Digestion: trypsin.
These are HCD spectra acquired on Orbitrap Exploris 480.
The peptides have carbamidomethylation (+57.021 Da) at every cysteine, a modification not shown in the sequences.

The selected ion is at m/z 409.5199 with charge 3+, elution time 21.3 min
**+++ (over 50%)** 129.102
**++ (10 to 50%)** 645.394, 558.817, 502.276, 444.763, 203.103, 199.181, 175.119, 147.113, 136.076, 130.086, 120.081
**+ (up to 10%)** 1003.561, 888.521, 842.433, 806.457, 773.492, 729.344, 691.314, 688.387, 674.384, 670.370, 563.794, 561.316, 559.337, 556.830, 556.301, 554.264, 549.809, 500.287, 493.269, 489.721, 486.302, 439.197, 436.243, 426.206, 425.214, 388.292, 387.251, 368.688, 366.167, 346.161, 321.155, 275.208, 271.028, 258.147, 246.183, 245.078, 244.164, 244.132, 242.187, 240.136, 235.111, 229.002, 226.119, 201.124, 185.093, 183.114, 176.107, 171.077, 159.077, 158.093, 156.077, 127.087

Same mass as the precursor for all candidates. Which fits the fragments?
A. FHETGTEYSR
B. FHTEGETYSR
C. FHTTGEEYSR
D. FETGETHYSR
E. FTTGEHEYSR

E, i.e. FTTGEHEYSR. b and y ions matched in the spectrum: 3 for A, 2 for B, 3 for C, 2 for D and 7 for E.

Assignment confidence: confident
Assignments:
120.081: F immonium
175.119: y(1)
136.076: Y immonium
554.264: y(4)
158.093: y(1)-NH3
489.721: y(8)++
346.161: y(5)++
439.197: y(7)++
425.214: y(3)
691.314: y(5)